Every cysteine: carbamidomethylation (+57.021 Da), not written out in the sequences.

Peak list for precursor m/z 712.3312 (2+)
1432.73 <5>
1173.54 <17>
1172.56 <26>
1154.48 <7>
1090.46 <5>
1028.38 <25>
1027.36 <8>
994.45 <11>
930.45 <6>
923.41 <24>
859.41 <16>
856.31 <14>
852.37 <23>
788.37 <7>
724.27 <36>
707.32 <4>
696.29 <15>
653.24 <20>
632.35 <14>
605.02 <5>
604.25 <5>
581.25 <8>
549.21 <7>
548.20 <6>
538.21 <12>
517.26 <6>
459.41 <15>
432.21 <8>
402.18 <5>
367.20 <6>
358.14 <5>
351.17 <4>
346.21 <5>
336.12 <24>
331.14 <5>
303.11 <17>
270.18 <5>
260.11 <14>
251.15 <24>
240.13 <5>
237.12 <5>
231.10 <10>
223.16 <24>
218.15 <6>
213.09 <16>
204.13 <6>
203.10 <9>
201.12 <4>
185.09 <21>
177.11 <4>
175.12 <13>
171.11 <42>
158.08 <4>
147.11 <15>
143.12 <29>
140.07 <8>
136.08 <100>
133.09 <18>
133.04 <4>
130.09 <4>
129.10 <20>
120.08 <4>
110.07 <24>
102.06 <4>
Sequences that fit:
- AVVCAAGVDTEM(+15.99)GK, very high
Mods: oxidation on M12
Error: -0.3 ppm
Matched intensity: 33%
Bond coverage: 10 of 13
Protein: Calcium motive p-type ATPase, putative (Tb09.244.2570, Q38CW7)
Residues: 242-255
Measured neutral mass: 1422.648 Da
Order taken from the database: A1-V2, G7-V8, T10-E11
Assigned peaks: {"102.06": "immonium E", "129.10": "y1-H2O", "130.09": "y1-NH3", "133.04": "immonium C(cam)", "143.12": "a2", "147.11": "y1", "171.11": "b2", "204.13": "y2", "270.18": "b3", "303.11": "internal-CAA", "331.14": "internal-VCA", "351.17": "y3", "402.18": "internal-VCAA", "517.26": "y5-CH4SO", "581.25": "y5", "696.29": "y6", "788.37": "y8-CH4SO", "852.37": "y8", "859.41": "y9-CH4SO", "923.41": "y9", "930.45": "y10-CH4SO", "994.45": "y10", "1154.48": "y11"}

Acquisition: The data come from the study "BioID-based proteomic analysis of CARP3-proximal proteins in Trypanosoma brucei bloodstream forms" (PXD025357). The analysed material came from Trypanosoma brucei. The digest was prepared with trypsin. MS/MS acquired on Q Exactive. Fragment m/z values are singly charged equivalents where a charge could be assigned, and as recorded otherwise.